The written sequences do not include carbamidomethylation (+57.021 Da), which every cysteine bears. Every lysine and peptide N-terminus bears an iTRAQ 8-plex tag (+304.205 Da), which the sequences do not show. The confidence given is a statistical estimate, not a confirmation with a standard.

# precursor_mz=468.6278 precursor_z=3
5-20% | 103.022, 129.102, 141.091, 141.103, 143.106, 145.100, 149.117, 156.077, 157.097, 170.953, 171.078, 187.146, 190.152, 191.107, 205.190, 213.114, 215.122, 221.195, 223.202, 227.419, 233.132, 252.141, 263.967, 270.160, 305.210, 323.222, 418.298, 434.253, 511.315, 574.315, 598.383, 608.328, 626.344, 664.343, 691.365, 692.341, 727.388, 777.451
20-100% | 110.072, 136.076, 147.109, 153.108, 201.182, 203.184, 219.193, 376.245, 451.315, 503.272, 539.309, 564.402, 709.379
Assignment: AYSTLIK (99%)
Modified residues: only the fixed ones
Elemental formula: C51[13C]14H110N14[15N]2O17
Order taken from the database: none
Annotation: 136.08 (immonium Y); 305.21 (tag ion); 376.25 (b1); 451.32 (y1); 511.32 (a2); 539.31 (b2); 564.40 (y2); 608.33 (b3-H2O); 626.34 (b3); 709.38 (b4-H2O); 727.39 (b4)

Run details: The sample comes from Capra hircus. Recorded for this sample: strain: Anhui white goat; material: ovary; itraq mix: prepubertal and pubertal ovaries. Protease: trypsin. The data come from Q Exactive HF.